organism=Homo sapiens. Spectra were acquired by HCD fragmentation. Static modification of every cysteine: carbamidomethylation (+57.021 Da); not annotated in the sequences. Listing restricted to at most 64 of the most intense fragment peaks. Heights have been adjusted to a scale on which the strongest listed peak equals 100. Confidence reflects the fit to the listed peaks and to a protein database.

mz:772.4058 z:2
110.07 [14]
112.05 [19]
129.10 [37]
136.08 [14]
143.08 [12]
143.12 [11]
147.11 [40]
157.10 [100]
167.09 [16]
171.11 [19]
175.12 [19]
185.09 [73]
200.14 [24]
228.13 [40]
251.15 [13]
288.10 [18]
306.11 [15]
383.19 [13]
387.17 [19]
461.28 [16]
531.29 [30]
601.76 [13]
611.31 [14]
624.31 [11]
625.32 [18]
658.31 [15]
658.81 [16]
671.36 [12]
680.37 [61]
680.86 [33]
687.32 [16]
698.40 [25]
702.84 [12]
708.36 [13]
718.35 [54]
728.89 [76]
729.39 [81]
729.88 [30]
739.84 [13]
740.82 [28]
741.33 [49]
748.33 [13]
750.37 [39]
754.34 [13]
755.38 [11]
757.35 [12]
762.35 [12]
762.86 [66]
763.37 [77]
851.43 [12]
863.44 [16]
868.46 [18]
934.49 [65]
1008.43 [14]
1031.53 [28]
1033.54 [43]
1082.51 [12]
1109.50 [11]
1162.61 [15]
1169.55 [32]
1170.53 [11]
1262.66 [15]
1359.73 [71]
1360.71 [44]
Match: SPPTQVAISSDSARK
Probability correct: 0.99
Elemental formula: C64H110N20O24; Calculated mass: 1542.8002 Da; Mass error: -2.0 ppm; Share of listed intensity explained: 40%; Bond coverage: 9 of 14; From protein: Coiled-coil domain-containing protein 9B (CCDC9B, Q6ZUT6); Residues: 201-215; Neutral mass: 1542.797 Da; Residues the ladder does not order: Q5-V6, S9-D11, S12-R14
Peaks accounted for: 147.11 y(1); 461.28 y(4); 750.37 y(7); 863.44 y(8); 934.49 y(9); 1262.66 y(12); 1359.73 y(13); 680.37 y(13)^2; 728.89 y(14)^2; 185.09 b(2); 383.19 b(4); 129.10 y(1)-H2O; 671.36 y(13)-H2O^2; 157.10 a(2); 729.39 y(14)^2 isotope